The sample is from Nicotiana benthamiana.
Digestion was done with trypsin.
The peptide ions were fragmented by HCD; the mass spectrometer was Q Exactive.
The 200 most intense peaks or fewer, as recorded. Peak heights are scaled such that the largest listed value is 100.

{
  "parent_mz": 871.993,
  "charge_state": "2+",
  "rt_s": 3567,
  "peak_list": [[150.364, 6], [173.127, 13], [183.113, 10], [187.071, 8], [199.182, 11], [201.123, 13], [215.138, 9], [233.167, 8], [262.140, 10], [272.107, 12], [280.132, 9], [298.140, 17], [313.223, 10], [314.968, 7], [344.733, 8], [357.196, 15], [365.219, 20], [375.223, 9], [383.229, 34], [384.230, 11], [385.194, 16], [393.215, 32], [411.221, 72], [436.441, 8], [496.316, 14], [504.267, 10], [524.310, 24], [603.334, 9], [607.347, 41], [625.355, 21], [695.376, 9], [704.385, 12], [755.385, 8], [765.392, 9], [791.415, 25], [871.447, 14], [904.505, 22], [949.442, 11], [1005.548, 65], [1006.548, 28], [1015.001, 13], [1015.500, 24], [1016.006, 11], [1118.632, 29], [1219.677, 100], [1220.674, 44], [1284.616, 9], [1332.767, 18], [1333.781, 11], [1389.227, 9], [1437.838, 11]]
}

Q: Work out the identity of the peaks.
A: 262.140 -> y2, 375.223 -> y3, 504.267 -> y4, 603.334 -> y5, 704.385 -> y6, 791.415 -> y7, 904.505 -> y8, 1005.548 -> y9, 1118.632 -> y10, 1219.677 -> y11, 1332.767 -> y12, 298.140 -> b3, 411.221 -> b4, 524.310 -> b5, 625.355 -> b6, 280.132 -> b3-18, 393.215 -> b4-18, 607.347 -> b6-18, 183.113 -> a2, 383.229 -> a4, 496.316 -> a5, 173.127 -> internal SL-28, 201.123 -> internal SL, 215.138 -> internal IT, 384.230 -> a4 isotope, 1006.548 -> y9 isotope, 1220.674 -> y11 isotope, 1333.781 -> y12 isotope

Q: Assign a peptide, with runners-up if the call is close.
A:
1. [Gln->pyro-Glu]-QVSLITITLSTVELDK, 99%